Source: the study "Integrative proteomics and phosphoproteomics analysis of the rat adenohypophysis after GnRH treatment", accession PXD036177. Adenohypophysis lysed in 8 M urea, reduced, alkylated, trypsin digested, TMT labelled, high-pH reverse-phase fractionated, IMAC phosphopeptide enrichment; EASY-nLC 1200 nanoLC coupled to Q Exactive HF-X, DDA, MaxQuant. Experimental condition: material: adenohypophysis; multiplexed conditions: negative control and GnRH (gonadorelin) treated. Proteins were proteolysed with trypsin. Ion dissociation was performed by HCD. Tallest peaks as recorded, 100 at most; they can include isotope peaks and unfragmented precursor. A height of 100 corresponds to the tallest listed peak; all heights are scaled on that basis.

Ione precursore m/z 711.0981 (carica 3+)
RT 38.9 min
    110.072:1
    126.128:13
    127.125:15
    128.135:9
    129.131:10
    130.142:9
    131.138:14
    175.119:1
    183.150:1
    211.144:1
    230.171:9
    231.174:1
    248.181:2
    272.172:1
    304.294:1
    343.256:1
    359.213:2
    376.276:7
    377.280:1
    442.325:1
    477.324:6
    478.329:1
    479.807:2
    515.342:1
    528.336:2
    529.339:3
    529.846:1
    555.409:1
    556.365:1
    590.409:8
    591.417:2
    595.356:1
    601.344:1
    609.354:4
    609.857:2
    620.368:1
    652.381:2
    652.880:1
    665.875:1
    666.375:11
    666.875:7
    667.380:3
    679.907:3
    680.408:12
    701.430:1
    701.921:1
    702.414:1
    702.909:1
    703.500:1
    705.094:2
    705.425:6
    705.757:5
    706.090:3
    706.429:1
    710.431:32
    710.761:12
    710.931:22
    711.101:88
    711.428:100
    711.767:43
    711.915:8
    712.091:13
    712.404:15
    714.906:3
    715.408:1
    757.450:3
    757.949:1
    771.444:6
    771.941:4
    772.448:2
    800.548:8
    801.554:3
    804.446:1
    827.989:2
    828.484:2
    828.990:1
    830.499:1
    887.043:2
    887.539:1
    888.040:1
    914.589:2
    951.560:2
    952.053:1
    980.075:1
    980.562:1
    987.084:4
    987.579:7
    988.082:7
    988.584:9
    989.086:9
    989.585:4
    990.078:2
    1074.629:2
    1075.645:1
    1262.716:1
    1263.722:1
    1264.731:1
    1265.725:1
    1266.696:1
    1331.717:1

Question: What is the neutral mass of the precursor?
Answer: 2130.272 Da, obtained as 3 × (m/z − 1.00728).

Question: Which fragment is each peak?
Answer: 376.276 = y1 +K[TMT6plex]; 477.324 = y2 +T; 590.409 = y3 +I; 703.500 = y4 +I; 800.548 = y5 +P; 914.589 = y6 +N; 1074.629 = y7 +C[Carbamidomethyl]; 830.499 = y10^2 +EK[TMT6plex]V; 887.043 = y11^2 +L; 359.213 = b1 +[TMT6plex]-E; 601.344 = b3 +LE; 479.807 = b4^2 +K[TMT6plex]; 529.339 = b5^2 +V; 609.354 = b6^2 +C[Carbamidomethyl]; 666.375 = b7^2 +N; 714.906 = b8^2 +P; 771.444 = b9^2 +I; 827.989 = b10^2 +I; 705.094 = parent-18^3; 705.425 = parent-17^3; 711.101 = parent^3; 183.150 = internal PI-28; 211.144 = internal PI; 230.171 = whole tag; 126.128 = tag reporter; 127.125 = tag reporter; 128.135 = tag reporter; 129.131 = tag reporter; 130.142 = tag reporter; 131.138 = tag reporter; 231.174 = whole tag 13C; 377.280 = y1 13C; 478.329 = y2 13C; 591.417 = y3 13C; 609.857 = b6^2 13C; 666.875 = b7^2 13C; 667.380 = b7^2 13C2; 705.757 = parent-17^3 13C; 706.090 = parent-17^3 13C2; 706.429 = parent-17^3 13C3; 715.408 = b8^2 13C; 771.941 = b9^2 13C; 772.448 = b9^2 13C2; 801.554 = y5 13C; 828.484 = b10^2 13C; 828.990 = b10^2 13C2; 887.539 = y11^2 13C; 888.040 = y11^2 13C2

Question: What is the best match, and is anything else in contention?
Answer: [TMT6plex]-ELEK[TMT6plex]VC[Carbamidomethyl]NPIITK[TMT6plex]
Estimated probability: 99%
Other possibilities: none in contention

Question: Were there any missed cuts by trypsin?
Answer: 1, C-terminal to K4.

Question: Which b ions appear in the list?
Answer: b1, b3, b4, b5, b6, b7, b8, b9 and b10.

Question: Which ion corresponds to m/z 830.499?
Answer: The ion observed at m/z 830.499 is y10^2. It represents the last 10 residues (EKVCNPIITK), charge 2+.

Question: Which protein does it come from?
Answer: Heat shock cognate 71 kDa protein (Hspa8, P63018), residues 598 to 609; it is shared, with other genes numbering 3.